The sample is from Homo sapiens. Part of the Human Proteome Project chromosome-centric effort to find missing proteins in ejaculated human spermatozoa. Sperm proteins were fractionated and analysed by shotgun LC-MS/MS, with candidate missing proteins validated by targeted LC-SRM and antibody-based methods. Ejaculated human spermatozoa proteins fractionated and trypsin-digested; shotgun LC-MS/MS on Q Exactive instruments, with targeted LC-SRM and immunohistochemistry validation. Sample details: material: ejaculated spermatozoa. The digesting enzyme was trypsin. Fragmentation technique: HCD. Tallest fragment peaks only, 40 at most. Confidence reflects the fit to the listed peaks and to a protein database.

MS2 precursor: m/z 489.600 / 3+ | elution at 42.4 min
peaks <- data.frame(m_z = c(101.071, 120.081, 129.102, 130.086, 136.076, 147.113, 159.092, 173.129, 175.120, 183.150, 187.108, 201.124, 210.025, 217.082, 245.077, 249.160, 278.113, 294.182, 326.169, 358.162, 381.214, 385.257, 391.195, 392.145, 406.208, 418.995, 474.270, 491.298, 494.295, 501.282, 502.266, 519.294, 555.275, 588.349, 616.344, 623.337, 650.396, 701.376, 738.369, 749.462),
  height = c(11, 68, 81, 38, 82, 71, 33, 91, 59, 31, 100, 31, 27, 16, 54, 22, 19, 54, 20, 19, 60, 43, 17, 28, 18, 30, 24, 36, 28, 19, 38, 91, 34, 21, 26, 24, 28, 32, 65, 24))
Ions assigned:
mz,ion
120.081,imm F
129.102,y(1)-H2O
130.086,y(1)-NH3
136.076,imm Y
147.113,y(1)
173.129,int(LS-CO)
201.124,int(LS)
217.082,int(DE-CO)
245.077,int(DE)
278.113,int(YN)
294.182,y(2)
326.169,int(PID)
358.162,int(IDE)
381.214,y(3)
406.208,b(3)
491.298,a(4)
494.295,y(4)
501.282,b(4)-H2O
502.266,b(4)-NH3
519.294,b(4)
588.349,a(5)
616.344,b(5)
623.337,y(5)
738.369,y(6)
Peptide: KYNLPIDELSFK - confident, 99%
Modifications: none
Chemical formula: C69H107N15O20
Calculated mass: 1465.7817 Da
Intensity explained: 66%
Protein match: Dynein axonemal heavy chain 6 (DNAH6, Q9C0G6)
Species: Homo sapiens
Observed mass: 1465.778 Da
Stretches of unproven order: K1-N3